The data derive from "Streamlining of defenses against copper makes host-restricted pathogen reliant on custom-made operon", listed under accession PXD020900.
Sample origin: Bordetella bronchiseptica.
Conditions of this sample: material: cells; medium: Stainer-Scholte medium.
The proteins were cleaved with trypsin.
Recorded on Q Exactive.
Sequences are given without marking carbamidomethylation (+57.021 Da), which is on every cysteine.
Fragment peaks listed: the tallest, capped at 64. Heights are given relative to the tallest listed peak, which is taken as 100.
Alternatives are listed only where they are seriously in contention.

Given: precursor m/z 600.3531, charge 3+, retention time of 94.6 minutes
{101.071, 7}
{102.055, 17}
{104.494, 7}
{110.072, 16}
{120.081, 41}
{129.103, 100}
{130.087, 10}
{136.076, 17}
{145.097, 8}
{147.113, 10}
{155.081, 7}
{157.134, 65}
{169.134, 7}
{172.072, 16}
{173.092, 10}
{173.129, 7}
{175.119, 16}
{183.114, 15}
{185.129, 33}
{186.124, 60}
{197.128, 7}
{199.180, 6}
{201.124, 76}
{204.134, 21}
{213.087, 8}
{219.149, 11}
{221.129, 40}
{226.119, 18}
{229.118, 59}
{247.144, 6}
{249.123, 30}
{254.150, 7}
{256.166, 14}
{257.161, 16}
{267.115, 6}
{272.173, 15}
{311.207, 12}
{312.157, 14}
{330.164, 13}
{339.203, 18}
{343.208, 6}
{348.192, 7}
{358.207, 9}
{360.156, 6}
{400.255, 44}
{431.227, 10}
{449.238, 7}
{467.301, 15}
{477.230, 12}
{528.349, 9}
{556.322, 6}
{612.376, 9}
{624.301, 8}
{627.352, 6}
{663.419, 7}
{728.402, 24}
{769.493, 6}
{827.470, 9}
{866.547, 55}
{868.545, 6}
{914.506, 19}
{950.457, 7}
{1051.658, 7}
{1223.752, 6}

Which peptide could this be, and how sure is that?
VETFVTAGKPGAIKPVGK
Confidence: 0.99

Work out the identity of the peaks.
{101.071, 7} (unknown)
{102.055, 17} (immonium E)
{104.494, 7} (unknown)
{110.072, 16} (unknown)
{120.081, 41} (immonium F)
{129.103, 100} (y1-H2O)
{130.087, 10} (y1-NH3)
{136.076, 17} (unknown)
{145.097, 8} (unknown)
{147.113, 10} (y1)
{155.081, 7} (unknown)
{157.134, 65} (unknown)
{169.134, 7} (unknown)
{172.072, 16} (unknown)
{173.092, 10} (unknown)
{173.129, 7} (unknown)
{175.119, 16} (unknown)
{183.114, 15} (unknown)
{185.129, 33} (unknown)
{186.124, 60} (y2-H2O)
{197.128, 7} (unknown)
{199.180, 6} (unknown)
{201.124, 76} (a2)
{204.134, 21} (y2)
{213.087, 8} (unknown)
{219.149, 11} (unknown)
{221.129, 40} (unknown)
{226.119, 18} (int PGA)
{229.118, 59} (b2)
{247.144, 6} (unknown)
{249.123, 30} (unknown)
{254.150, 7} (int PVG)
{256.166, 14} (y5-NH3++)
{257.161, 16} (int AGK)
{267.115, 6} (unknown)
{272.173, 15} (unknown)
{311.207, 12} (unknown)
{312.157, 14} (b3-H2O)
{330.164, 13} (b3)
{339.203, 18} (int PGAI)
{343.208, 6} (unknown)
{348.192, 7} (int TFV)
{358.207, 9} (int TAGK)
{360.156, 6} (unknown)
{400.255, 44} (y4)
{431.227, 10} (unknown)
{449.238, 7} (a4)
{467.301, 15} (int PGAIK)
{477.230, 12} (b4)
{528.349, 9} (y5)
{556.322, 6} (unknown)
{612.376, 9} (y13++)
{624.301, 8} (unknown)
{627.352, 6} (b13-H2O++)
{663.419, 7} (unknown)
{728.402, 24} (unknown)
{769.493, 6} (y8)
{827.470, 9} (unknown)
{866.547, 55} (y9)
{868.545, 6} (unknown)
{914.506, 19} (unknown)
{950.457, 7} (unknown)
{1051.658, 7} (y11)
{1223.752, 6} (y13)
Probable co-eluting peptide: GNISVTANVAPR, 2+, precursor 599.83. Ions: 172.072 [b2]; 175.119 [y1]; 272.173 [y2]; 343.208 [y3]; 556.322 [y5]; 728.402 [y7]; 827.470 [y8]; 914.506 [y9]